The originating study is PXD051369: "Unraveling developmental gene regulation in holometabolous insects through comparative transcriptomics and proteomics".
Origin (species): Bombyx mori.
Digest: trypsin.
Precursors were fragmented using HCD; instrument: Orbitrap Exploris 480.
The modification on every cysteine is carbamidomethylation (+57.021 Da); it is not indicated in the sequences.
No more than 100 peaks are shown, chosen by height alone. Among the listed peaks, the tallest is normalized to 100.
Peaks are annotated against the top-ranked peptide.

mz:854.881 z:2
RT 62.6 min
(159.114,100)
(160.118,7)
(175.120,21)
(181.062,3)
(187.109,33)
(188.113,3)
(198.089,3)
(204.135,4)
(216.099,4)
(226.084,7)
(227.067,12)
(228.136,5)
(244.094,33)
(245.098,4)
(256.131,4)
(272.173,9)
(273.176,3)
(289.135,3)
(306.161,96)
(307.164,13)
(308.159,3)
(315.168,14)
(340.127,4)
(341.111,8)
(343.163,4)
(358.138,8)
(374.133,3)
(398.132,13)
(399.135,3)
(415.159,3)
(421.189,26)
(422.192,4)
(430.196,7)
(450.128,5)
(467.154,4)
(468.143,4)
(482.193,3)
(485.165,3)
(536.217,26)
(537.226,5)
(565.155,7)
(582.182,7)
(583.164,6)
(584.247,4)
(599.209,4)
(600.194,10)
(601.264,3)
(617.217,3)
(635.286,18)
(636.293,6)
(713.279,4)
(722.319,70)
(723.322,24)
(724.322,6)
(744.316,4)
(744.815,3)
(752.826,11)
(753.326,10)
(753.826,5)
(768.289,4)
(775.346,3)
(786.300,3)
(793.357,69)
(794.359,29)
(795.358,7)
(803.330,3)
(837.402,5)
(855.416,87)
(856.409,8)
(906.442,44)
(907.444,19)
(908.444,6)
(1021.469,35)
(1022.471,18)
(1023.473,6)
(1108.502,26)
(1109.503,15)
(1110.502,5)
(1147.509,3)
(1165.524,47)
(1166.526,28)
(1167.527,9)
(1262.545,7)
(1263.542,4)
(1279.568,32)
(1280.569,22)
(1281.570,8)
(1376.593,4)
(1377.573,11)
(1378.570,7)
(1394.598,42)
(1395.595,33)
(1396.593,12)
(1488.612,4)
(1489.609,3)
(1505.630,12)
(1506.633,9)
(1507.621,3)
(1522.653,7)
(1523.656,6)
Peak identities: 175.120 y(1) +R, 306.161 y(2) +M, 421.189 y(3) +D, 536.217 y(4) +D, 635.286 y(5) +V, 722.319 y(6) +S, 793.357 y(7) +A, 906.442 y(8) +L, 1021.469 y(9) +D, 1108.502 y(10) +S, 1165.524 y(11) +G, 1279.568 y(12) +N, 1394.598 y(13) +D, 1522.653 y(14) +Q, 187.109 b(2) +SV, 315.168 b(3) +Q, 430.196 b(4) +D, 601.264 b(6) +NG, 803.330 b(8) +SD, 289.135 y(2)-NH3, 775.346 y(7)-H2O, 1147.509 y(11)-H2O, 1262.545 y(12)-NH3, 1376.593 y(13)-H2O, 1377.573 y(13)-NH3, 1505.630 y(14)-NH3, 752.826 y(14)-H2O++, 786.300 b(8)-NH3, 159.114 a(2), 216.099 internal QD-CO, 228.136 internal VQ, 244.094 internal QD, 343.163 internal VQD, 358.138 internal QDN, 374.133 internal DNGS, 415.159 internal QDNG, 160.118 a(2) iso1, 188.113 b(2) iso1, 245.098 internal QD iso1, 307.164 y(2) iso1, 422.192 y(3) iso1, 636.293 y(5) iso1, 723.322 y(6) iso1, 724.322 y(6) iso2, 753.326 y(14)-H2O++ iso1, 753.826 y(14)-H2O++ iso2, 794.359 y(7) iso1, 795.358 y(7) iso2, 907.444 y(8) iso1, 908.444 y(8) iso2, 1022.471 y(9) iso1, 1023.473 y(9) iso2, 1109.503 y(10) iso1, 1110.502 y(10) iso2, 1166.526 y(11) iso1, 1167.527 y(11) iso2, 1263.542 y(12)-NH3 iso1, 1280.569 y(12) iso1, 1281.570 y(12) iso2, 1378.570 y(13)-NH3 iso1, 1395.595 y(13) iso1, 1396.593 y(13) iso2, 1506.633 y(14)-NH3 iso1, 1523.656 y(14) iso1
Ranked matches:
  SVQDNGSDLASVDDMR (firm)
PTMs: none; Elemental formula: C66H109N21O30S; Bonds covered: 14 of 15; Protein: Transferrin (692564, O97158); Order not fixed by the main ion series: S1-V2